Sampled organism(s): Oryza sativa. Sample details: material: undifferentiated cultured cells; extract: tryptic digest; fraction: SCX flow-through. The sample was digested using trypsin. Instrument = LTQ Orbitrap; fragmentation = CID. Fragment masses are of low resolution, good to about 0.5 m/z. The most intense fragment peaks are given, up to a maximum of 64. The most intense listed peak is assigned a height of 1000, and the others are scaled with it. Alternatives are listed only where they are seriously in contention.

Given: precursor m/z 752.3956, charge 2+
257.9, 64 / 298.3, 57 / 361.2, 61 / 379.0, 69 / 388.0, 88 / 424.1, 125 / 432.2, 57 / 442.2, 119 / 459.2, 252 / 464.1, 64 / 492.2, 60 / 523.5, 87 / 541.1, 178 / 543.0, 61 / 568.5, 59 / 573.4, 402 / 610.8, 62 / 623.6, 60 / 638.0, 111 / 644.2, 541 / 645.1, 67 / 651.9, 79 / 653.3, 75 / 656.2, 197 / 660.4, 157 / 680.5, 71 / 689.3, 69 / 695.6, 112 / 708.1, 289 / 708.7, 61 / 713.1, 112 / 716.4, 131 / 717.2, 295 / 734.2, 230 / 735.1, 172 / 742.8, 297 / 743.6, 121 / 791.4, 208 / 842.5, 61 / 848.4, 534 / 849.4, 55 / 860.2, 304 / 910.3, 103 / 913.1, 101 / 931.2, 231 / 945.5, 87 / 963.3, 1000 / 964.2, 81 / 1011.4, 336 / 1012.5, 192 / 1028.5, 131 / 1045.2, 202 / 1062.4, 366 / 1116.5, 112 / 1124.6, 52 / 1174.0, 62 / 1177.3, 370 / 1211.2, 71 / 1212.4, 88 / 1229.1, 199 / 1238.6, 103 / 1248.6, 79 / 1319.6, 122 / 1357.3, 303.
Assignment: IAAADVDGFANALQK (prob. 0.99)
Theoretical neutral mass: 1502.7729 Da
Error: +2.5 ppm
Explained intensity: 61%
Observed mass: 1502.777 Da
Order taken from the database: L13-Q14
Fragment assignments: y3 388.0, y4 459.2, y5 573.4, y6 644.2, y7 791.4, y8 848.4, y9 963.3, y10 1062.4, y11 1177.3, y12 1248.6, y13 1319.6, y13++ 660.4, y14++ 695.6, b5 442.2, b6 541.1, b7 656.2, b8 713.1, b9 860.2, b10 931.2, b11 1045.2, b12 1116.5, b14 1357.3, y2-NH3 257.9, b5-H2O 424.1, b13-NH3 1212.4, y6 isotope 645.1, y8 isotope 849.4, y9 isotope 964.2